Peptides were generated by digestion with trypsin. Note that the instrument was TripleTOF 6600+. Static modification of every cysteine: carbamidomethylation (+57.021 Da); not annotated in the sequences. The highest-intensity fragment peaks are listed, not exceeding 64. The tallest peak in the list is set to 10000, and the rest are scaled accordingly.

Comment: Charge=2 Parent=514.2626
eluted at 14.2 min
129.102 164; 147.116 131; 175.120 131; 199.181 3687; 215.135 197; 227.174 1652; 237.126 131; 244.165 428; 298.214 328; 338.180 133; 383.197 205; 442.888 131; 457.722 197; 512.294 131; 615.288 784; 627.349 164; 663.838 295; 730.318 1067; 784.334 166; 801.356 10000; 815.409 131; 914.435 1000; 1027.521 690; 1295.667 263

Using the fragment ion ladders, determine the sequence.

The neutral mass of the precursor (m/z 514.2626, 2+) is 1026.511 Da.

With water plus a proton (19.018) as the starting point, the y ladder from the C-terminus reads:
y1 175.120: +156.102 = R
y2 338.180: +163.060 = Y
y4 615.288: +277.108 = a gap that fits N + Y (order open)
y5 730.318: +115.030 = D
y6 801.356: +71.038 = A
y7 914.435: +113.079 = L/I
Delta (MH+ - last y): 113.08 = L/I

The b series goes from the N-terminus, and its starting value is a proton (1.007):
b2 227.174: +226.167 = perhaps L/I + L/I
b3 298.214: +71.040 = A

What the steps support is LLAD[277.108]YR; they leave the rest open. L = Leu or Ile.

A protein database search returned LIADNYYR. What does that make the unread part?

277.108 Da is NY, whose residues add up to 277.106.
Calculated mass 1026.513 Da; observed 1026.511 Da.

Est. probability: 99%
Interpreted peaks: y1 = 175.120, a2 = 199.181, b2 = 227.174, b3 = 298.214, y2 = 338.180, y7²⁺ = 457.722, y4 = 615.288, y5 = 730.318, y6-NH3 = 784.334, y6 = 801.356, y7 = 914.435, parent = 1027.521